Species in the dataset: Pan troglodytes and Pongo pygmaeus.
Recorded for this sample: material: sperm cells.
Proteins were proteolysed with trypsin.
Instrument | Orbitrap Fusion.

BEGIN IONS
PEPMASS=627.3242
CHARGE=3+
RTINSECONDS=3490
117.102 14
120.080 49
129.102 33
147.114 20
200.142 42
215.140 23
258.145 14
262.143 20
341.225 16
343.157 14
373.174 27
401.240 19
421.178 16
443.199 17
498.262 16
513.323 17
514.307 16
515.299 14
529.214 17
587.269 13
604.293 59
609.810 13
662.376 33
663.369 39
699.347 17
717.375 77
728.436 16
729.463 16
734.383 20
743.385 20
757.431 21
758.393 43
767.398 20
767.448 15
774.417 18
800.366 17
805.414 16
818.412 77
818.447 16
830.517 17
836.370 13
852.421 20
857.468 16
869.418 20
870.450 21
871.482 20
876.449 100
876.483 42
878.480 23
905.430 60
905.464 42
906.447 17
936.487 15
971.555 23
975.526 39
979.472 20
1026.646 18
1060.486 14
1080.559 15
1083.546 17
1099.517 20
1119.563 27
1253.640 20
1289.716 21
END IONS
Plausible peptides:
  KVIC[Propionamide]FVDVSTLNVEDK | moderate
Measured neutral mass: 1878.951 Da
Labelled peaks:
b7 876.45
y6 717.38
y7 818.41
y5 604.29
Imm-F 120.08
y8 905.46
b8 975.53
b5 662.38
y1-H2O 129.10
y10 1119.56
y3-H2O 373.17
y1 147.11
y2 262.14
internal VSTL 401.24
b4 515.30
y11 2+ 609.81
y5-NH3 587.27